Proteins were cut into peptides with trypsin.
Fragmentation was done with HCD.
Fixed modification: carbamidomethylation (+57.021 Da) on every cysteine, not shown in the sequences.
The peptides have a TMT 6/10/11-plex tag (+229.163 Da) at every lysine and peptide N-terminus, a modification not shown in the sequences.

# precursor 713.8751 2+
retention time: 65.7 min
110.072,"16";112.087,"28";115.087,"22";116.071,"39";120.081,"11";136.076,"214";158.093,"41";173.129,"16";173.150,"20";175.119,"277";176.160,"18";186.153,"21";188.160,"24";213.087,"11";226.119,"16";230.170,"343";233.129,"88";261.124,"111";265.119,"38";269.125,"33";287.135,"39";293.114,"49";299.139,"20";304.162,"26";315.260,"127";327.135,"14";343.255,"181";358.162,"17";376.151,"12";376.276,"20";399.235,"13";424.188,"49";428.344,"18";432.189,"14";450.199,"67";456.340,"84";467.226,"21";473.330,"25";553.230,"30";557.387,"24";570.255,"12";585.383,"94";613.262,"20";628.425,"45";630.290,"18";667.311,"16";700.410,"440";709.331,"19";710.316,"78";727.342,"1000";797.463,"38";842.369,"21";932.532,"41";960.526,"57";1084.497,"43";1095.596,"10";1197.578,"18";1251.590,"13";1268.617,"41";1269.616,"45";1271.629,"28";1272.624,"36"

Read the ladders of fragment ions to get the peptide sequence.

The 2+ precursor at m/z 713.8751 corresponds to a neutral mass of 1425.736 Da.

Reading the y ions from the C-terminus, with water plus a proton (19.018) as the start:
y1 175.119: +156.101 = R
y2 304.162: +129.043 = E
y3 467.226: +163.064 = Y
y4 630.290: +163.064 = Y
y5 727.342: +97.052 = P
y6 842.369: +115.027 = D
y8 1084.497: +242.128 = possibly E + L/I
From: last y ion; to: whole peptide (MH+); difference: 342.25 = L/I with the terminal +229.16

b series, N-terminal residue first, counted from a proton (1.007):
b1 343.255: +342.248 = L/I with the terminal +229.16
b2 456.340: +113.085 = L/I
b3 585.383: +129.043 = E
b4 700.410: +115.027 = D
b5 797.463: +97.053 = P
b6 960.526: +163.063 = Y
Delta (MH+ - H2O - last b): 448.21 = residues not identified by this step

IIEDPYYER matches; calculated mass 1425.734 Da. The masses do not tell L from I, so that choice is not read from the ladders.

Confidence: 0.99
Assignments:
727.34 y5
700.41 b4
230.17 whole tag
175.12 y1
136.08 Y immonium
343.26 b1
315.26 a1
261.12 internal-PY
585.38 b3
233.13 internal-PY-CO
456.34 b2
710.32 y5-NH3
450.20 y3-NH3
960.53 b6
424.19 internal-PYY
293.11 internal-YE
1084.50 y8
932.53 a6
158.09 y1-NH3
287.14 y2-NH3
265.12 internal-YE-CO
797.46 b5
553.23 internal-PYYE
112.09 R-NH3 immonium
304.16 y2
557.39 a3
842.37 y6
467.23 y3
613.26 y4-NH3
299.14 internal-YY-CO
709.33 y5-H2O
630.29 y4
428.34 a2
358.16 internal-IED
327.14 internal-YY
376.15 internal-DPY
213.09 internal-DP